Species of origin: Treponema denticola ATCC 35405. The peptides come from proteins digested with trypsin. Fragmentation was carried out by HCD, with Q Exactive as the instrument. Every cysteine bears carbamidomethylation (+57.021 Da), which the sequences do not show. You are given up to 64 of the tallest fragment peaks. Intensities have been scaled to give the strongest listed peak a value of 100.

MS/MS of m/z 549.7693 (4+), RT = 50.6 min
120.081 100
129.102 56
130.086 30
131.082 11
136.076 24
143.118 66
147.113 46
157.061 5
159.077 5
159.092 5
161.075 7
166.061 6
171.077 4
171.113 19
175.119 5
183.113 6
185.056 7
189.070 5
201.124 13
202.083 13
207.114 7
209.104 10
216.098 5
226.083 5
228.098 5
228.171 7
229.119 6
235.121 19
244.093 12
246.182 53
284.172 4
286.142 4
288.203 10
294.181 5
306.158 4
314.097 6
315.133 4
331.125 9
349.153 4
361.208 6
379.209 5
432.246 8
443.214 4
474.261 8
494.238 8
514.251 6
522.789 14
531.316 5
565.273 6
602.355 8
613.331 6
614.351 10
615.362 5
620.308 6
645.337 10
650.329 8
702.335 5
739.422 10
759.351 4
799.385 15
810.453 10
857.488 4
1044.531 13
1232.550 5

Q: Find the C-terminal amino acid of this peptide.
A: That is lysine (K).

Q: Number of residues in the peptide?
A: 22 amino acid residues.

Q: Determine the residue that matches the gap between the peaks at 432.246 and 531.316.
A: The residue mass of valine (V) is 99.068, which matches the gap of 99.070.

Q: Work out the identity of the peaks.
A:
| m/z | ion |
|---|---|
| 120.081 | immonium F |
| 129.102 | y1-18 |
| 130.086 | y1-17 |
| 143.118 | a2 |
| 147.113 | y1 |
| 161.075 | int(GM-28) |
| 171.113 | b2 |
| 189.070 | int(GM) |
| 202.083 | int(SN) |
| 209.104 | int(HA) |
| 216.098 | int(NE-28) |
| 226.083 | int(NE-18) |
| 228.171 | y2-18 |
| 235.121 | int(PH) |
| 244.093 | int(NE) |
| 246.182 | y2 |
| 286.142 | int(STP) |
| 306.158 | int(PHA) |
| 315.133 | int(NEA) |
| 331.125 | int(SNE) |
| 349.153 | int(FSN) |
| 361.208 | y3 |
| 379.209 | int(AHAV) |
| 432.246 | y4 |
| 443.214 | int(PHAH) |
| 474.261 | y9^2+ |
| 514.251 | int(PHAHA) |
| 522.789 | y10^2+ |
| 531.316 | y5 |
| 602.355 | y6 |
| 645.337 | y13^2+ |
| 702.335 | y14-17^2+ |
| 739.422 | y7 |
| 810.453 | y8 |
| 1232.550 | b13-17 |

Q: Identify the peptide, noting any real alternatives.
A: GLFSNEAGMGSTPHAHAVADVK
Probability correct: 0.99

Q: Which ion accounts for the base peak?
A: m/z 120.081 is immonium F: the immonium ion of phenylalanine.

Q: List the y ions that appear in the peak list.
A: y1, y2, y3, y4, y5, y6, y7, y8, y9, y10 and y13.